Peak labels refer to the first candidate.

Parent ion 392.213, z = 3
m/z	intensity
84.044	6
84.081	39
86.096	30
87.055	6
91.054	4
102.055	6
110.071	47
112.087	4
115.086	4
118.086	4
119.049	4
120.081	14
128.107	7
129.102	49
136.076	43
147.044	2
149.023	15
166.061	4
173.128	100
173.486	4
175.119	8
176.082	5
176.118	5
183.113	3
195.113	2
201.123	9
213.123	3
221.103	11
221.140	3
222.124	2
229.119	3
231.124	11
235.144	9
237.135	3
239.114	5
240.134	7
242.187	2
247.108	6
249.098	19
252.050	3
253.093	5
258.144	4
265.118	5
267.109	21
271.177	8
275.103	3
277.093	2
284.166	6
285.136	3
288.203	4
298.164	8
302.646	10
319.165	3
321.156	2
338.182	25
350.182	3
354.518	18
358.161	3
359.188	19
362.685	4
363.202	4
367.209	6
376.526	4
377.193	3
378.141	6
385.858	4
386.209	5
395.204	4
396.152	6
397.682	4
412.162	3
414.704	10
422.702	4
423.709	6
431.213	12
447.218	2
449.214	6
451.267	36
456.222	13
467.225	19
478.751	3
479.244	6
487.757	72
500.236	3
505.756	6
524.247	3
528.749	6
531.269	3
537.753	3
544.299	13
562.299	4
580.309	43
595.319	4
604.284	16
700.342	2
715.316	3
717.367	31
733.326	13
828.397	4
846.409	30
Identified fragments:
| m/z | ion |
|---|---|
| 288.203 | y2 +RL |
| 451.267 | y3 +Y |
| 580.309 | y4 +E |
| 717.367 | y5 +H |
| 359.188 | y5++ |
| 846.409 | y6 +E |
| 423.709 | y6++ |
| 487.757 | y7++ +K |
| 544.299 | y8++ +L |
| 363.202 | y8+++ |
| 201.123 | b2 +SL |
| 595.319 | b5 +KEH |
| 298.164 | b5++ |
| 362.685 | b6++ +E |
| 271.177 | y2-NH3 |
| 562.299 | y4-H2O |
| 700.342 | y5-NH3 |
| 350.182 | y5-H2O++ |
| 828.397 | y6-H2O |
| 414.704 | y6-H2O++ |
| 478.751 | y7-H2O++ |
| 479.244 | y7-NH3++ |
| 183.113 | b2-H2O |
| 173.128 | a2 |
| 386.209 | precursor-H2O+++ |
| 239.114 | int. EH-CO |
| 240.134 | int. KE-H2O |
| 242.187 | int. LK |
| 249.098 | int. EH-H2O |
| 258.144 | int. KE |
| 267.109 | int. EH |
| 377.193 | int. KEH-H2O |
| 378.141 | int. EHE-H2O |
| 395.204 | int. KEH |
| 396.152 | int. EHE |
| 449.214 | int. EYR |
| 524.247 | int. KEHE |
| 84.044 | E-H2O immonium |
| 84.081 | K-NH3 immonium |
| 86.096 | L/I immonium |
| 102.055 | E immonium |
| 110.071 | H immonium |
| 112.087 | R-NH3 immonium |
| 136.076 | Y immonium |
Suggested sequence: SLKEHEYRL [secure, 99%]
Modified residues: none
Molecular formula: C52H83N15O16
Calculated mass: 1173.6142 Da
Explained intensity: 63%
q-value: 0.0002
From protein: Zinc finger protein RFP (TRIM27, P14373)
Location: 192-200
Taxon: Homo sapiens
Precursor neutral mass: 1173.617 Da
Order not fixed by the main ion series: R8-L9

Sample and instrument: The biological source of the sample is Homo sapiens. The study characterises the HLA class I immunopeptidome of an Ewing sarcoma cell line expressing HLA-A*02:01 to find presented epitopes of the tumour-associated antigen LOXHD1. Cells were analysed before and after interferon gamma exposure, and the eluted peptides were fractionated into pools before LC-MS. The sample: run type: fraction series; strain: SK-N-MC expressing HLA-A*02:01; material: cells; health: Ewing sarcoma; treatment: interferon gamma; dose: 100 IU/mL; time: 24 h; extract: HLA class I peptides (bb7.2 immunoprecipitation); fraction: 6. Was there a digestion step? No, the peptides were measured without protease treatment. Data were collected with HCD fragmentation on Orbitrap Fusion.